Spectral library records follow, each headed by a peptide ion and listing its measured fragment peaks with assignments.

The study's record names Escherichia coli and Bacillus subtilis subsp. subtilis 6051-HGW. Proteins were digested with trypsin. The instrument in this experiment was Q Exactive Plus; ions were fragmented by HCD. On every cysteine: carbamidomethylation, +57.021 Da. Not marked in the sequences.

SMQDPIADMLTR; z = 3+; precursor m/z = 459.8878
```text
MZ 96.776 INT 24
MZ 101.071 INT 8 Imm-Q
MZ 104.053 INT 34 Imm-M
MZ 111.272 INT 6
MZ 116.071 INT 5
MZ 120.081 INT 7
MZ 129.102 INT 9
MZ 130.087 INT 6
MZ 141.066 INT 7
MZ 143.081 INT 38
MZ 143.118 INT 7
MZ 146.317 INT 5
MZ 155.081 INT 5
MZ 157.133 INT 20 int(IA-CO)
MZ 171.076 INT 7
MZ 175.119 INT 32 y1
MZ 183.149 INT 21
MZ 185.128 INT 6 int(IA)
MZ 187.071 INT 6 int(AD)
MZ 191.085 INT 31 a2
MZ 201.086 INT 5
MZ 208.184 INT 5
MZ 219.080 INT 11 b2
MZ 226.143 INT 5
MZ 227.102 INT 10
MZ 244.093 INT 40 int(QD)
MZ 259.140 INT 19 y2-NH3
MZ 260.107 INT 5 int(MQ)
MZ 276.167 INT 30 y2
MZ 324.117 INT 6
MZ 327.175 INT 6
MZ 385.218 INT 11
MZ 389.250 INT 47 y3
MZ 393.141 INT 7
MZ 397.208 INT 9 int(DPIA)
MZ 402.244 INT 6
MZ 416.160 INT 7
MZ 438.235 INT 6
MZ 444.152 INT 8 b4-H2O
MZ 462.165 INT 29 b4
MZ 487.221 INT 6
MZ 513.276 INT 12
MZ 520.291 INT 75 y4
MZ 559.217 INT 32 b5
MZ 619.359 INT 10
MZ 620.365 INT 19
MZ 635.316 INT 70 y5
MZ 672.299 INT 9 b6
MZ 688.340 INT 7 y6-H2O
MZ 706.354 INT 100 y6
MZ 853.997 INT 5
MZ 916.487 INT 6 y8
MZ 1080.479 INT 6
```
Est. probability: 0.99